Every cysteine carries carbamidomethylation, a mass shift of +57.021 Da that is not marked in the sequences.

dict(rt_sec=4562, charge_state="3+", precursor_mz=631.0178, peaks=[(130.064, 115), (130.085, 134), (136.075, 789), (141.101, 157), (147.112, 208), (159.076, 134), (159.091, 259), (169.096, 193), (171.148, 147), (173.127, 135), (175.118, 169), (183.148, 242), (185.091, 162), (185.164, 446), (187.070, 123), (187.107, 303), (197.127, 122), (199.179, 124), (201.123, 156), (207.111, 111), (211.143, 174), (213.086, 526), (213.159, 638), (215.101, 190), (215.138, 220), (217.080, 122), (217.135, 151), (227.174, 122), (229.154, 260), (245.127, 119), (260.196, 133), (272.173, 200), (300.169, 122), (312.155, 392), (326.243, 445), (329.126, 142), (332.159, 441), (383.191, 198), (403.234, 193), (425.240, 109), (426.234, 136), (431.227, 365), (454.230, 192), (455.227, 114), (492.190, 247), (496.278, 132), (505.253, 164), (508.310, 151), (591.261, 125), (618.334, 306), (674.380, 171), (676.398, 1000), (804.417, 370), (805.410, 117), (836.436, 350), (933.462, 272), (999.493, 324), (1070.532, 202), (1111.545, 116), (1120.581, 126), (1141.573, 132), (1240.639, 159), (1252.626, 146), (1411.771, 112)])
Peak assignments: y1 +K (147.11) | y3²⁺ +VV (173.13) | y4 +Y (508.31) | y6 +PA (676.40) | y7 +C (836.44) | y8 +Y (999.49) | y9 +A (1070.53) | y10 +A (1141.57) | y11 +V (1240.64) | b2 +LV (213.16) | b3 +L (326.24) | y1-NH3 (130.09) | y2-NH3 (229.15) | a2 (185.16) | PDV internal (312.16) | CPA internal (329.13) | PAY internal (332.16) | PDVA internal (383.19) | IPDV internal (425.24) | PAYV internal (431.23) | PDVAA internal (454.23) | AYCP internal (492.19) | imm Y (136.08)
Best match: LVLIPDVAAYCPAYVVK
Confidence in the match: secure, 99%
Other possibilities: n/a
Formula: C90H143N19O23S
Calculated mass: 1890.0325 Da
Mass error: -0.5 ppm
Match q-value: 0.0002
Measured neutral mass: 1890.032 Da

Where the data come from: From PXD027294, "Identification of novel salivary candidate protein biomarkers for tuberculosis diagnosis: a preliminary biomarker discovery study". organism=Homo sapiens. The sample: material: saliva. Proteins were cut into peptides with trypsin. Instrument: Q Exactive; fragmentation: HCD.